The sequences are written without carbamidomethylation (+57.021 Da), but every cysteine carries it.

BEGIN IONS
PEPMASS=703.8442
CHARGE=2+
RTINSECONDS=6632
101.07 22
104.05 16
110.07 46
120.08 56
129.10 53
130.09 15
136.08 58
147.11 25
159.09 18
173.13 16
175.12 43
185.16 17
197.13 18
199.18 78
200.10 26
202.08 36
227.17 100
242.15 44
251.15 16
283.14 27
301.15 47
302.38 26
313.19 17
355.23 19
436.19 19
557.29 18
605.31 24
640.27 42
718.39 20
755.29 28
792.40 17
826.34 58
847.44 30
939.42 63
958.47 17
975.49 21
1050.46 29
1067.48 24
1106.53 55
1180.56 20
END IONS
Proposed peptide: NSVMQELSELEK
Est. probability: 0.99
Mods: none
Molecular formula: C58H99N15O23S
Monoisotopic mass: 1405.6759 Da
Explained intensity: 31%
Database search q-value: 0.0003
Peaks accounted for: 147.11 is y1 +K, 605.31 is y5, 718.39 is y6 +L, 847.44 is y7 +E, 975.49 is y8 +Q, 1106.53 is y9 +M, 202.08 is b2 +NS, 301.15 is b3 +V, 129.10 is y1-H2O, 130.09 is y1-NH3, 958.47 is y8-NH3, 283.14 is b3-H2O, 101.07 is imm(Q), 104.05 is imm(M)
Further peaks fit a co-eluting peptide: LLIQLADGFCEK/2 at m/z 703.87, with 227.17 is b2, 436.19 is y3, 640.27 is y5, 755.29 is y6, 826.34 is y7, 939.42 is y8, 1067.48 is y9, 1180.56 is y10

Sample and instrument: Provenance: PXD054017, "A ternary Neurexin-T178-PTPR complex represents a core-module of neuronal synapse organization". Species in the dataset: Mus musculus and Rattus norvegicus. Conditions of this sample: material: brain membrane fraction; treatment: none (input membranes); method: Q Exactive HF-X, HCD top25. The protease here was trypsin. The peptide ions were fragmented by HCD.